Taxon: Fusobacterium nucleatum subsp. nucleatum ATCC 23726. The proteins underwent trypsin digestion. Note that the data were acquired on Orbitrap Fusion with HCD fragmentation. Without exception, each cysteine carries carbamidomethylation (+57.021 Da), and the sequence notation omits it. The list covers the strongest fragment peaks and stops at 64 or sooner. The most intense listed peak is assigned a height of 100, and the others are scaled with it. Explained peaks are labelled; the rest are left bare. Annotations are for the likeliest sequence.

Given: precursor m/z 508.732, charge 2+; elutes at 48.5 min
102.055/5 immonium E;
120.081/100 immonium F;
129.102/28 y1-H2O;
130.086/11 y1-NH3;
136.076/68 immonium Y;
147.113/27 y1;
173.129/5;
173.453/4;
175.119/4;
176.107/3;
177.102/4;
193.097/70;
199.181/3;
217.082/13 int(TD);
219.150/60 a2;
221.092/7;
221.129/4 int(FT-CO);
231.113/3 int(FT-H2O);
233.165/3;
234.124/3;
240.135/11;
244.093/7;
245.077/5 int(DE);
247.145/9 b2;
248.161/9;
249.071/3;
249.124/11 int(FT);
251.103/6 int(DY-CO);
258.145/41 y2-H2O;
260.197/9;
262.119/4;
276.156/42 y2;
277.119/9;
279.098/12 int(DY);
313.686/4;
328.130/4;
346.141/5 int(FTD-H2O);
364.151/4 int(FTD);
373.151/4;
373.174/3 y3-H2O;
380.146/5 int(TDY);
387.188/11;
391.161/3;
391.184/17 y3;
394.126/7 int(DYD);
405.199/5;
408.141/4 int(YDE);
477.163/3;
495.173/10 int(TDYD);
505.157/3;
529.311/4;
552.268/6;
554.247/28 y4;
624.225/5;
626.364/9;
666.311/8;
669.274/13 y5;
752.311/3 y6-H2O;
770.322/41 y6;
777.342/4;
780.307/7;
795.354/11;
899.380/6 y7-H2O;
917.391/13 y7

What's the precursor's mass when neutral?
1015.449 Da. Working: subtract the proton mass 1.00728 from the m/z, then multiply by 2.

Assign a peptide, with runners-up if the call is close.
1. VFTDYDEK | 0.99
Probable second peptide in the scan: GYENFEEK, 2+, precursor 508.22. Ions: 221.09 = b2 | 405.20 = y3 | 552.27 = y4 | 666.31 = y5 | 795.35 = y6